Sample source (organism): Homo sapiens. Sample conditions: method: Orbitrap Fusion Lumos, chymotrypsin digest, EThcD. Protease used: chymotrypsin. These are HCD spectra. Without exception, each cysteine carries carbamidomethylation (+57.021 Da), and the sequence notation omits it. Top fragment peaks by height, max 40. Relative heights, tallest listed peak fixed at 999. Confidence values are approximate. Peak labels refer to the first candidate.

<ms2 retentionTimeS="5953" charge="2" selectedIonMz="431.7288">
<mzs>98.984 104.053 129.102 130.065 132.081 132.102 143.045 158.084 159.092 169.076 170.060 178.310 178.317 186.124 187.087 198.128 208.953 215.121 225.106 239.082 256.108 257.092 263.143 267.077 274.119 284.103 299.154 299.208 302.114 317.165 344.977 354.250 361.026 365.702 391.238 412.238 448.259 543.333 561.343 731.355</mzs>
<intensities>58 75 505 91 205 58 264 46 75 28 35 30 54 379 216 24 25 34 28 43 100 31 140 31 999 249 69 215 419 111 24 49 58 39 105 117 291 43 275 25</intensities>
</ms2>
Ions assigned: 104.053 is imm(M), 132.102 is y1, 159.092 is imm(W), 186.124 is GK internal, 263.143 is y2, 274.119 is a2, 284.103 is b2-H2O, 299.208 is LGK internal, 302.114 is b2, 317.165 is GKM internal, 365.702 is y6-NH3^2, 391.238 is y3, 448.259 is y4, 561.343 is y5, 731.355 is b6
Ranked matches:
1) DWLGKML (0.99)
Formula: C40H63N9O10S | Monoisotopic mass: 861.4419 Da | Explained intensity: 61% | Bonds covered: 5 of 6 | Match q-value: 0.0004 | Protein: Aromatic-L-amino-acid decarboxylase (DDC, P20711) | Residues: 120-126 | Specificity: one end was not made by the enzyme